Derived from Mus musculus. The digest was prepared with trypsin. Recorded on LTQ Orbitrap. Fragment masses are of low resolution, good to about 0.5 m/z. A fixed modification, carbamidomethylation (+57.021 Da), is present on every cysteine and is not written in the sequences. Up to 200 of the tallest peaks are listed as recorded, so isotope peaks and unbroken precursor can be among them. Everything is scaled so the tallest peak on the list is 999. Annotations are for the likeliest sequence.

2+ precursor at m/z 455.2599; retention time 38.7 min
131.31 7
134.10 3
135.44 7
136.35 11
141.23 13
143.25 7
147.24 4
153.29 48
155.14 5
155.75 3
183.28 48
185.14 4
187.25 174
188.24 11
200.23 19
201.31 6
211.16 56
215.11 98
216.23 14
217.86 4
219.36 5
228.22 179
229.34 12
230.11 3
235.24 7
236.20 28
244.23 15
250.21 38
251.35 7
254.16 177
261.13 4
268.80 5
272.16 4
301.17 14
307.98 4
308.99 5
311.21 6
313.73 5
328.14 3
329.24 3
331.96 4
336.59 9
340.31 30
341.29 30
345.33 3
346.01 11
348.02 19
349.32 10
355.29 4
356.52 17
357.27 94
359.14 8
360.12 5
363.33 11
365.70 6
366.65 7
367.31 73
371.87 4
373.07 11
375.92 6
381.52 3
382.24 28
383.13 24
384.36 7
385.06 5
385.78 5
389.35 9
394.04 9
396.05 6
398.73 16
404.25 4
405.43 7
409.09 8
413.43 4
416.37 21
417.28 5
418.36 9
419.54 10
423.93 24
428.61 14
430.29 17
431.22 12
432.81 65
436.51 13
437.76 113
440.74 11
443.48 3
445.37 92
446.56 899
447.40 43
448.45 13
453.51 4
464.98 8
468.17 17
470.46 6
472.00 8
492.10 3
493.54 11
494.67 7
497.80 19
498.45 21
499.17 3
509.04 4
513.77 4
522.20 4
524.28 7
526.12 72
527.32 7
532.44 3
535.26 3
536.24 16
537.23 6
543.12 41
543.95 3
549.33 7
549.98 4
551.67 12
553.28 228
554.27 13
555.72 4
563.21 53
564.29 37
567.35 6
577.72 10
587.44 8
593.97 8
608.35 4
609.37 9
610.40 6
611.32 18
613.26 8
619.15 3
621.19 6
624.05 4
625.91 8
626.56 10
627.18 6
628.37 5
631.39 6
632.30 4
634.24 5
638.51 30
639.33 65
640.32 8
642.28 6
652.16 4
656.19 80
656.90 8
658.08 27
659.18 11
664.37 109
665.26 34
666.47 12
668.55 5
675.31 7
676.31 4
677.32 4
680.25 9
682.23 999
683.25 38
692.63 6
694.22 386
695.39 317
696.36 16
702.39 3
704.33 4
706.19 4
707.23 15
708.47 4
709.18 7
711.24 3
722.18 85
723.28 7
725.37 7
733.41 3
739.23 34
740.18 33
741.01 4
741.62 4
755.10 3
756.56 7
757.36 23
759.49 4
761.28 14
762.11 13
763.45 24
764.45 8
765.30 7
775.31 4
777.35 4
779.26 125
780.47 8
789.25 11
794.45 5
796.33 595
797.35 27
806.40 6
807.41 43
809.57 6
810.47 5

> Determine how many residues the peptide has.
Length: 7 residues.

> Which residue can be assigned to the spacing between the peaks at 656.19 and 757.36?
The gap comes to 101.17. The residue that fits is threonine (T), residue mass 101.05.

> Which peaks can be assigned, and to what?
ion	m/z
y1	153.29
b2-NH3	211.16
b2	228.22
y2-H2O	236.20
y2	254.16
b3-NH3	340.31
b3	357.27
y3	367.31
precursor-H2O++	446.56
b4-NH3	526.12
b4-NH3 13C	527.32
b4	543.12
b4 13C	543.95
y4	553.28
y4 13C	554.27
b5-NH3	639.33
b5-NH3 13C	640.32
b5	656.19
y5-H2O	664.37
y5	682.23
y5 13C	683.25
b6-H2O	739.23
b6	757.36
y6-NH3	779.26
y6	796.33
y6 13C	797.35

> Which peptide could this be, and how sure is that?
INEWLTK[Label:13C(6)]
Probability: 0.99

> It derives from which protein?
Caldesmon 1 (Cald1, E9QA15), residues 721 to 727.